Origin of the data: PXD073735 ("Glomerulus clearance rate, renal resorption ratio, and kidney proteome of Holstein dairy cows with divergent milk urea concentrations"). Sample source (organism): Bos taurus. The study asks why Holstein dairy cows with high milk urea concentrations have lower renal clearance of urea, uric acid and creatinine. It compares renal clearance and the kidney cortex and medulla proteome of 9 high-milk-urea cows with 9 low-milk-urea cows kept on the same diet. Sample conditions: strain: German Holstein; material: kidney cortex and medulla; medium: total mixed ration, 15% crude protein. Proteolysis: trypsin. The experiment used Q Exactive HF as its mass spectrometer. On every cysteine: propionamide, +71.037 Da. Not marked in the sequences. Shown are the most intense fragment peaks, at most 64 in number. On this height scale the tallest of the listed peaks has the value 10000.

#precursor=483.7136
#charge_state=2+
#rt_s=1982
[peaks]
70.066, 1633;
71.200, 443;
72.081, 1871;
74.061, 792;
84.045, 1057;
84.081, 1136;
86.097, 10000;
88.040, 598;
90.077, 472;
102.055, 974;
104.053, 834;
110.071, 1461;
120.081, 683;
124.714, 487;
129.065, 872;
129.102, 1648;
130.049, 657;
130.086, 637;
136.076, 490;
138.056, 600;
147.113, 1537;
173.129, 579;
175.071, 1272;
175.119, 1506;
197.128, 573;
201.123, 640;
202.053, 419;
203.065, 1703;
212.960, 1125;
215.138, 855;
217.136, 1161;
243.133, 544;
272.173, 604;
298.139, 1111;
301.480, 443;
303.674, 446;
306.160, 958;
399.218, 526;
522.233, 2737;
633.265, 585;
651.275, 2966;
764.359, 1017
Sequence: DSLESEMR
Match confidence: near certain
Molecular formula: C37H63N11O17S
Mass error: +0.2 ppm
Bonds covered: 5 of 7
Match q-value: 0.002
Species: Bos taurus
Order not shown by the fragments: D1-S2, S5-E6
Annotated peaks: 84.045: E-H2O immonium, 86.097: L/I immonium, 88.040: a1, 102.055: E immonium, 104.053: M immonium, 173.129: internal SL-CO, 175.071: a2, 175.119: y1, 201.123: internal SL, 203.065: b2, 215.138: internal LE-CO, 243.133: internal LE, 298.139: b3-H2O, 306.160: y2, 522.233: y4, 633.265: y5-H2O, 651.275: y5, 764.359: y6